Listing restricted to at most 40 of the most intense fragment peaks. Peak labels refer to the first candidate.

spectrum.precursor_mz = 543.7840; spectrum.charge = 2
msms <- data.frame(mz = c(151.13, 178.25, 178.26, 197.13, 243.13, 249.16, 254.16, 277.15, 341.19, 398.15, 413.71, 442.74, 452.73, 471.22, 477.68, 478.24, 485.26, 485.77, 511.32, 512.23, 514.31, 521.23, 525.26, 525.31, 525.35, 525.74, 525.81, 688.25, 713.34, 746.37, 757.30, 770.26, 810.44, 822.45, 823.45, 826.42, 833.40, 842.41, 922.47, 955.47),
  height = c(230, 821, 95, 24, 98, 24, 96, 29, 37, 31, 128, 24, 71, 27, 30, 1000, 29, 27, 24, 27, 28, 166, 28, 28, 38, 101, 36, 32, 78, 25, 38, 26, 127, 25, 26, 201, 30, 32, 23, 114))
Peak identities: 746.37 y6, 833.40 y7 +S, 254.16 b2 +RP, 341.19 b3 +S, 713.34 b6 +PM(ox)Q, 826.42 b7 +L, 413.71 b7++, 955.47 b8 +E, 478.24 b8++, 243.13 y2-H2O, 485.26 y4-NH3
Best match: RPSPM(ox)QLEL 99%
PTMs: oxidation on M5
Chemical formula: C46H79N13O15S
Mass error: -0.4 ppm
Matched intensity: 45%
Cleavages seen: 5 of 8
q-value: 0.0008
Taxon: Homo sapiens
Measured neutral mass: 1085.553 Da

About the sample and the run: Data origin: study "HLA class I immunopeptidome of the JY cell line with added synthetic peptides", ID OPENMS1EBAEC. The analysed material came from Homo sapiens. Sample conditions: strain: JY cell line. The experiment did not involve protease digestion of the sample. Spectra were acquired by CID fragmentation.